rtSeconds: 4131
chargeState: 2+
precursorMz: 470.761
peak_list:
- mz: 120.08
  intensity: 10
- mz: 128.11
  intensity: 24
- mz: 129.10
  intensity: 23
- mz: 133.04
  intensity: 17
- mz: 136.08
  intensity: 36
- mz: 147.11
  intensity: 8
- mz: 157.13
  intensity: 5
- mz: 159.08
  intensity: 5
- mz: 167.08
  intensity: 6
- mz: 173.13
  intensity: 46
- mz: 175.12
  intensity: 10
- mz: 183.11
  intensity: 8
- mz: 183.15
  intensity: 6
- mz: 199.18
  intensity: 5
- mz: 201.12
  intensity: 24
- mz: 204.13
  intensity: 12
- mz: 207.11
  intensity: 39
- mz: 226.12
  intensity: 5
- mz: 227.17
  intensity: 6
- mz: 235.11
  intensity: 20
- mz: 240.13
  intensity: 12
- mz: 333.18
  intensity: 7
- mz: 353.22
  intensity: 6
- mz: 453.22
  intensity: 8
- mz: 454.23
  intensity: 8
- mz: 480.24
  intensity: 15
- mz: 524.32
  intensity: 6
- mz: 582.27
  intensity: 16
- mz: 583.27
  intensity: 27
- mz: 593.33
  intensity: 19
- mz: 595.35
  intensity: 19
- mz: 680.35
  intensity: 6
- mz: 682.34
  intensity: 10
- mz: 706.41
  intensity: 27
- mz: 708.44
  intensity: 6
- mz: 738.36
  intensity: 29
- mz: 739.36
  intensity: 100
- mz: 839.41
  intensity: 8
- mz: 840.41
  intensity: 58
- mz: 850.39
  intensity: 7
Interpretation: AYLLFEGK
P(correct): 99%
Theoretical neutral mass: 939.5066 Da | Intensity explained: 30% | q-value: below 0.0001 | Measured neutral mass: 939.507 Da | Order not shown by the fragments: A1-Y2
Fragment assignments: {"120.08": "imm. F", "129.10": "y1-H2O", "136.08": "imm. Y", "147.11": "y1", "204.13": "y2", "207.11": "a2", "235.11": "b2", "333.18": "y3", "480.24": "y4", "593.33": "y5", "706.41": "y6"}

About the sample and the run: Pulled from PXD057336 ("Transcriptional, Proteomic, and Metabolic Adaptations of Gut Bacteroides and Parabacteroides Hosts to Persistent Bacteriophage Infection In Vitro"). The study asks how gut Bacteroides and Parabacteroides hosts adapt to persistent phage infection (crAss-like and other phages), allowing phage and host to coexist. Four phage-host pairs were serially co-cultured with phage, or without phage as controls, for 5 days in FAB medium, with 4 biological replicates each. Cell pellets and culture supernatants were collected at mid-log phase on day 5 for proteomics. Pellets and lyophilized supernatants were lysed in SDS/TEAB, reduced with DTT, alkylated with IAA and trypsin-digested on S-Trap columns. 1D nanoLC-MS/MS ran on a 75 cm C18 column with a 140 min gradient on an Orbitrap Exploris 480, top-15 DDA. Enzyme used for proteolysis: trypsin. The instrument in this experiment was Orbitrap Exploris 480; ions were fragmented by HCD.